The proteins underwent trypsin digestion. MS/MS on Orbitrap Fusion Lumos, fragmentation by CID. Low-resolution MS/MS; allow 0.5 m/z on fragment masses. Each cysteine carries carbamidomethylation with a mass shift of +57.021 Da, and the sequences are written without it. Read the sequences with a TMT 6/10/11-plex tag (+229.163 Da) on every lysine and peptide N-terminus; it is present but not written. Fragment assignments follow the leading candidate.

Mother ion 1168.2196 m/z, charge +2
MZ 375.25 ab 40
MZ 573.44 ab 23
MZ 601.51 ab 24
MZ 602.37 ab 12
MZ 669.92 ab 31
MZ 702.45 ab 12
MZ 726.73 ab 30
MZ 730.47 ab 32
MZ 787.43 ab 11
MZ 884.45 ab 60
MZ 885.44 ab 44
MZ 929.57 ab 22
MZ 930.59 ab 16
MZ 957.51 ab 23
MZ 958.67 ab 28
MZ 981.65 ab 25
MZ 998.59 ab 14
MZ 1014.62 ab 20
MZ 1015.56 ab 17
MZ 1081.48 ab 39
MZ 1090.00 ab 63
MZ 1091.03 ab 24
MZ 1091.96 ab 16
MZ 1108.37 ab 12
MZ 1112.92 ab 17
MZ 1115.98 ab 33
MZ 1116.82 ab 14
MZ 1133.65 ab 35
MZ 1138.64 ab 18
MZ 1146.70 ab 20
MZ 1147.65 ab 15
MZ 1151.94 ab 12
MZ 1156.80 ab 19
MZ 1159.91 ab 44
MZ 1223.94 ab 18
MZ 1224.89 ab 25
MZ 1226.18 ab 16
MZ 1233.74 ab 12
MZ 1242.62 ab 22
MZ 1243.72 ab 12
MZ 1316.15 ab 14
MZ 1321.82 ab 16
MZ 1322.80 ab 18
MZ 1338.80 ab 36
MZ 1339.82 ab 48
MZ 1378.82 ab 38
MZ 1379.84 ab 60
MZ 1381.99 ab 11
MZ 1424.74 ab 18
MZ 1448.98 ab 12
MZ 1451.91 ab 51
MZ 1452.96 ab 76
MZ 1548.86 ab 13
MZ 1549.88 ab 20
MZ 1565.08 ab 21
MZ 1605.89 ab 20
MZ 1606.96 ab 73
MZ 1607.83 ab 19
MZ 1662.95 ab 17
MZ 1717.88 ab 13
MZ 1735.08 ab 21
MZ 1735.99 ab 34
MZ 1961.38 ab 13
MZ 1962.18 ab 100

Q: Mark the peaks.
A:
375.25,y3
669.92,b9^2
702.45,a2
726.73,b10^2
730.47,b2
787.43,y7 or b3
884.45,y8
929.57,a5
957.51,b5
1014.62,b6
1224.89,b8 or y11
1321.82,y12
1338.80,b9
1378.82,y13
1451.91,b10
1548.86,y15 or b11
1605.89,y16

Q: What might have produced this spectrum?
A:
* KE(me)GGLGPLNIPLLADVTR, 90%

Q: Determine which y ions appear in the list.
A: y3, y8, y12, y13 and y16.

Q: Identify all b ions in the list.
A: b2, b5, b6, b9 and b10.

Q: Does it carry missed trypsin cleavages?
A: 1, namely after K1.

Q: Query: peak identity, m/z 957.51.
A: The signal at m/z 957.51 corresponds to b5, namely the first 5 residues (KEGGL), charge 1+.